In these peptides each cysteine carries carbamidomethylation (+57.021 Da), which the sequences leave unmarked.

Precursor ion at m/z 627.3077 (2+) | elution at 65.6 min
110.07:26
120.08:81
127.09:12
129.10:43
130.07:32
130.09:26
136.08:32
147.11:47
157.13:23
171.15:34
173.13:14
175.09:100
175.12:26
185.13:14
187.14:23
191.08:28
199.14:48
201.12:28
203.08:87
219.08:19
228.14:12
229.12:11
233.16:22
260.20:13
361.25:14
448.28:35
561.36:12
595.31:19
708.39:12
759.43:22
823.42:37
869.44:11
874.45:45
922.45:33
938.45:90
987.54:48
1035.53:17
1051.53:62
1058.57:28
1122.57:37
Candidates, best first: {"MALDDM[+15.9949]ISTLK": 0.99}
Molecular formula: C52H92N12O19S2; Mass error: -2.8 ppm; Bonds covered: 10 of 10; Protein: T-complex protein 1 subunit gamma (Cct3, P80318); Residues: 128-138; Organism: Mus musculus; Precursor neutral mass: 1252.601 Da; Residues the ladder does not order: none
Peaks accounted for:
y1+	147.11
y2+	260.20
y3+	361.25
y4+	448.28
y5+	561.36
y6+	708.39
y7+	823.42
y8+	938.45
y9+	1051.53
y10+	1122.57
b2+	203.08
y1-H2O+	129.10
y1-NH3+	130.09
y7-CH4SO+	759.43
y8-CH4SO+	874.45
y9-CH4SO+	987.54
y10-CH4SO+	1058.57
a2+	175.09
p-CH4SO++	595.31
int. AL-CO	157.13
int. IS-CO	173.13
int. AL	185.13
int. IS	201.12
int. LD	229.12

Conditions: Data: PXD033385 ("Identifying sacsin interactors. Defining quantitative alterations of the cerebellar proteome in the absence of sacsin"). The study's record names Homo sapiens and Mus musculus. The study asks what sacsin, the protein lost in the neurodegenerative ataxia ARSACS, does in neurons. Endogenous sacsin was immunoprecipitated from SH-SY5Y cells differentiated into neurons, with SACS knockout cells as the negative control, to find its interactors. Label-free proteomics compared cerebella of 5-month-old Sacs knockout and wild-type mice (3 each, each injected twice). Sample conditions: strain: C57BL/6; material: cerebellum; genotype: wild type; extract: whole tissue lysate (8 M urea); method: Orbitrap Exploris 480. The sample was digested using trypsin. Fragmentation type: HCD.